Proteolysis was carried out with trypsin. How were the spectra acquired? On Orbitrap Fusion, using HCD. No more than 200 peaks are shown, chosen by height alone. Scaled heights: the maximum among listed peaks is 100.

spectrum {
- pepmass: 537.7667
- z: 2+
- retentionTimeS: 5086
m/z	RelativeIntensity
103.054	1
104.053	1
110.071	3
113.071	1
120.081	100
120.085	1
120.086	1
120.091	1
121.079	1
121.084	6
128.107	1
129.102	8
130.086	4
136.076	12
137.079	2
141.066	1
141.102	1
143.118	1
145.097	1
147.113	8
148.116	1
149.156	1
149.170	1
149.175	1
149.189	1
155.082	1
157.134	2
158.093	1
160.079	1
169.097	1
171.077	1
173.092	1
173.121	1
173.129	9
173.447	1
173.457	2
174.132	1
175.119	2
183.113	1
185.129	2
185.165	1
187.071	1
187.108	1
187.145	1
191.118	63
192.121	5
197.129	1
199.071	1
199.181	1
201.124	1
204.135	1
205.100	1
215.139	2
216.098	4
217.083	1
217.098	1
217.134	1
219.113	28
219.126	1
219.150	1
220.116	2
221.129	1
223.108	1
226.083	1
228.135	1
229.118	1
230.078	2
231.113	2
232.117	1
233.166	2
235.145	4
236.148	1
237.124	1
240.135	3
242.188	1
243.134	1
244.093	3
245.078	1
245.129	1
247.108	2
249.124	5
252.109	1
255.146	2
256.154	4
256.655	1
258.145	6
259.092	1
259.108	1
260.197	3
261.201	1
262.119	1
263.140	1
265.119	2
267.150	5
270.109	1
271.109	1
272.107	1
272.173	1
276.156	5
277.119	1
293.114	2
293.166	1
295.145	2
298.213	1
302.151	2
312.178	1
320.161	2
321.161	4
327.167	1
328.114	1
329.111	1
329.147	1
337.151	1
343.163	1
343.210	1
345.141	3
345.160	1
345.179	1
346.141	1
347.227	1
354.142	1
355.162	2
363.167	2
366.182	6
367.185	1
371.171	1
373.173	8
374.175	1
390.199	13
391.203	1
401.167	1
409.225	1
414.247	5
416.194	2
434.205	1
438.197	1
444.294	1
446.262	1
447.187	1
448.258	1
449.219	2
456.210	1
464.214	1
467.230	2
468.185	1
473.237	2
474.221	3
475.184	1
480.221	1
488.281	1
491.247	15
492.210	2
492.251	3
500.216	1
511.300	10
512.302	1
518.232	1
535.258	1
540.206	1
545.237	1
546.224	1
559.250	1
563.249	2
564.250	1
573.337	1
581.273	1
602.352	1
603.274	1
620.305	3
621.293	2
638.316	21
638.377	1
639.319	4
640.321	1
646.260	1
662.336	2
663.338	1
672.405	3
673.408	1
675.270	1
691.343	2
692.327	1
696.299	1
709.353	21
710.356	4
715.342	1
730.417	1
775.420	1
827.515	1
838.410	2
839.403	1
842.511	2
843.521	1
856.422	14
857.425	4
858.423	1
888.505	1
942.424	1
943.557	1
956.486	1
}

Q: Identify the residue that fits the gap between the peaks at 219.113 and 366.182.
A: Taking the difference yields 147.069, in agreement with phenylalanine (F), residue mass 147.068.

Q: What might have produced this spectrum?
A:
1. AFFAFTNEK, confident

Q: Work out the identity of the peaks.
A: y(1) at 147.11; y(2) at 276.16; y(3) at 390.20; y(4) at 491.25; y(5) at 638.32; y(6) at 709.35; y(7) at 856.42; b(2) at 219.11; b(3) at 366.18; y(1)-H2O at 129.10; y(1)-NH3 at 130.09; y(2)-H2O at 258.15; y(3)-NH3 at 373.17; y(4)-H2O at 473.24; y(4)-NH3 at 474.22; y(4)-H2O(2+) at 237.12; y(5)-H2O at 620.31; y(5)-NH3 at 621.29; y(6)-H2O at 691.34; y(6)-NH3 at 692.33; y(7)-H2O at 838.41; a(2) at 191.12; int TN at 216.10; int FT-CO at 221.13; int NE-H2O at 226.08; int FT-H2O at 231.11; int NE at 244.09; int FT at 249.12; int FF-CO at 267.15; int FF at 295.15; int AFT-H2O at 302.15; int AFT at 320.16; int TNE at 345.14; int FTN at 363.17; int AFTN at 434.21; int FAFT at 467.23; int FTNE at 492.21; immonium F at 120.08; y(1) 13C at 148.12; a(2) 13C at 192.12; b(2) 13C at 220.12; int FT-H2O 13C at 232.12; int TNE 13C at 346.14; b(3) 13C at 367.19; y(3)-NH3 13C at 374.18; y(3) 13C at 391.20; y(4) 13C at 492.25; y(5) 13C at 639.32; y(5) 13C2 at 640.32; y(6) 13C at 710.36; y(7) 13C at 857.43; y(7) 13C2 at 858.42

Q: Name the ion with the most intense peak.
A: Ion immonium F is the peak at m/z 120.081: the immonium ion of phenylalanine.